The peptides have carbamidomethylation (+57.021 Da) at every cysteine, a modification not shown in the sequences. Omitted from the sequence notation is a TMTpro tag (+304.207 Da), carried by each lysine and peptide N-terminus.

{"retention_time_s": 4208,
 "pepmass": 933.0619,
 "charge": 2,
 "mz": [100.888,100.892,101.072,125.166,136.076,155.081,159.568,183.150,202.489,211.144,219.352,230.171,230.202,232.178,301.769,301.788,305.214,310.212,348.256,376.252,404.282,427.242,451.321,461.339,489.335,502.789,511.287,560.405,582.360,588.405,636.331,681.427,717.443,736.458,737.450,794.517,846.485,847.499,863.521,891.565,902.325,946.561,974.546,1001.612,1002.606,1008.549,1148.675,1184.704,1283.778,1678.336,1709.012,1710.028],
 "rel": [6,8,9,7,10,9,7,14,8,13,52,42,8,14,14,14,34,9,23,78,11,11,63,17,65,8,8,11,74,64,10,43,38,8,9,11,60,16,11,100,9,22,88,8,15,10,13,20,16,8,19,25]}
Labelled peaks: Q immonium (101.072), int PL-CO (183.150), int PL (211.144), cleaved tag (305.214), int PLV (310.212), a1 (348.256), b1 (376.252), y1 (451.321), a2 (461.339), b2 (489.335), a3 (560.405), y2 (582.360), b3 (588.405), y3 (681.427), b4 (717.443), y4 (794.517), b5 (846.485), y5 (891.565), b6 (974.546), y6-NH3 (1002.606), y7 (1148.675)
Best candidate: ALVEEQPLVMK
Est. probability: 99%
Calculated monoisotopic mass: 1864.0989 Da | Error: +5.5 ppm | Cleavages seen: 10 of 10 | Organism: Arabidopsis thaliana | Measured neutral mass: 1864.109 Da | Order taken from the database: none

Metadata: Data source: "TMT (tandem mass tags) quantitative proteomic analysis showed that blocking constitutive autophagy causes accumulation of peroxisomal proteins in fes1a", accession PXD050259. The sample was obtained from Arabidopsis thaliana. Sample details: material: seedlings; medium: MS solid medium. Proteins were digested with trypsin. Spectra from Q Exactive HF, fragmentation method HCD.